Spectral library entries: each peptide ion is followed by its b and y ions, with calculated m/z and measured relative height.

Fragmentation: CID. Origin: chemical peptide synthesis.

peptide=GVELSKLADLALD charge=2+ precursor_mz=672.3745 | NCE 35
(247.1288; 15) <y2>
(286.1397; 2) <b3>
(318.1660; 12) <y3>
(399.2238; 4) <b4>
(431.2500; 12) <y4>
(486.2558; 6) <b5>
(513.7951; 9) <b10(2+)>
(546.2770; 32) <y5>
(549.3137; 70) <b11(2+)>
(594.3295; 5) <y11(2+)>
(605.8557; 100) <b12(2+)>
(614.3508; 8) <b6>
(617.3141; 7) <y6>
(643.8638; 3) <y12(2+)>
(727.4349; 10) <b7>
(730.3981; 6) <y7>
(798.4720; 68) <b8>
(858.4931; 6) <y8>
(913.4989; 25) <b9>
(945.5251; 8) <y9>
(1026.5830; 43) <b10>
(1058.6093; 3) <y10>
(1097.6201; 66) <b11>

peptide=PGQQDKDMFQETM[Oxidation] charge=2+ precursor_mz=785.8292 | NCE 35
(267.1009; 29) <y2>
(283.1401; 6) <b3>
(327.6639; 1) <b6(2+)>
(396.1435; 10) <y3>
(411.1987; 15) <b4>
(450.6976; 3) <b8(2+)>
(523.2201; 40) <y8(2+)>
(524.2021; 31) <y4>
(526.2256; 53) <b5>
(580.7336; 3) <y9(2+)>
(588.2611; 8) <b10(2+)>
(644.7628; 3) <y10(2+)>
(652.7824; 25) <b11(2+)>
(654.3206; 40) <b6>
(671.2705; 33) <y5>
(703.3063; 79) <b12(2+)>
(708.7921; 6) <y11(2+)>
(737.3029; 4) <y12(2+)>
(769.3475; 53) <b7>
(802.3110; 15) <y6>
(900.3880; 53) <b8>
(917.3380; 10) <y7>
(1045.4329; 49) <y8>
(1047.4564; 100) <b9>
(1160.4598; 17) <y9>
(1175.5150; 96) <b10>
(1288.5184; 8) <y10>
(1304.5576; 75) <b11>
(1405.6052; 22) <b12>

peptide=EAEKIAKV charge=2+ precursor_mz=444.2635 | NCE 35
(201.0870; 13) <b2>
(229.6159; 4) <b4(2+)>
(246.1812; 23) <y2>
(279.7023; 13) <y5(2+)>
(317.2183; 35) <y3>
(321.6765; 4) <b6(2+)>
(330.1296; 7) <b3>
(344.2236; 13) <y6(2+)>
(379.7422; 46) <y7(2+)>
(385.7240; 100) <b7(2+)>
(430.3024; 32) <y4>
(458.2245; 3) <b4>
(558.3973; 35) <y5>
(571.3086; 16) <b5>
(642.3457; 22) <b6>
(687.4399; 35) <y6>
(758.4771; 3) <y7>
(770.4407; 41) <b7>

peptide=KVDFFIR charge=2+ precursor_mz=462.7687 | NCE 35
(175.1190; 6) <y1>
(228.1707; 5) <b2>
(288.2030; 3) <y2>
(343.1976; 11) <b3>
(435.2714; 8) <y3>
(490.2660; 1) <b4>
(582.3398; 37) <y4>
(637.3344; 2) <b5>
(697.3668; 100) <y5>
(750.4185; 5) <b6>
(796.4352; 79) <y6>

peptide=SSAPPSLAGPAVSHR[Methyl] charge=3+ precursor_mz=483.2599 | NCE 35
(175.0713; 5) <b2>
(246.1084; 3) <b3>
(340.6956; 2) <y6(2+)>
(369.2063; 3) <y7(2+)>
(404.7249; 1) <y8(2+)>
(440.2140; 1) <b5>
(461.2669; 3) <y9(2+)>
(504.7829; 1) <y10(2+)>
(553.3093; 13) <y11(2+)>
(601.8356; 100) <y12(2+)>
(637.3542; 45) <y13(2+)>
(680.3839; 1) <y6>